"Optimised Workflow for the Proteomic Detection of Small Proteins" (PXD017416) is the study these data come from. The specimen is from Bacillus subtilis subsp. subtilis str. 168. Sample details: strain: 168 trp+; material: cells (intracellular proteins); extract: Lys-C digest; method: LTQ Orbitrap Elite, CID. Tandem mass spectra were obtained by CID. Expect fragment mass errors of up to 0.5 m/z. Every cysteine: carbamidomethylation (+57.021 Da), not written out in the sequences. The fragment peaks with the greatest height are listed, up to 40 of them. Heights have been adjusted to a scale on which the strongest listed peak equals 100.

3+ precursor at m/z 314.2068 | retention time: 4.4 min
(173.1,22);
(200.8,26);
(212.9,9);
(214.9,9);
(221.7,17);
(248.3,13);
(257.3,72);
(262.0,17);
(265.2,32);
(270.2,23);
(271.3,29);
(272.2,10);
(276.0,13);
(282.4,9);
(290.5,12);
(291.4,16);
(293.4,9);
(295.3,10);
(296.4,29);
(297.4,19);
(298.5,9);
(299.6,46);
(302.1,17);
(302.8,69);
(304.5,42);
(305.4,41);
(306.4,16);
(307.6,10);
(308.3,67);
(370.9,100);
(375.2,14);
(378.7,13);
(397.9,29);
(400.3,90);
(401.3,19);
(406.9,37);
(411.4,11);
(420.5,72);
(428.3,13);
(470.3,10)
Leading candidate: TVRIAPRK
Estimated confidence: very likely
PTMs: none
Elemental formula: C41H77N15O10
Error: +0.8 ppm
Backbone bonds with an ion: 4 of 7
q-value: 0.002
Protein: Large ribosomal subunit protein uL22 (rplV, P42060)
Residues: 9-16
Neutral mass: 939.599 Da
Stretches of unproven order: R3-A5, R7-K8
Peak identities: b2 200.8; y2 302.8; prec-H2O^3+ 308.3; y6^2+ 370.9; y3 400.3; y3 13C 401.3; y7^2+ 420.5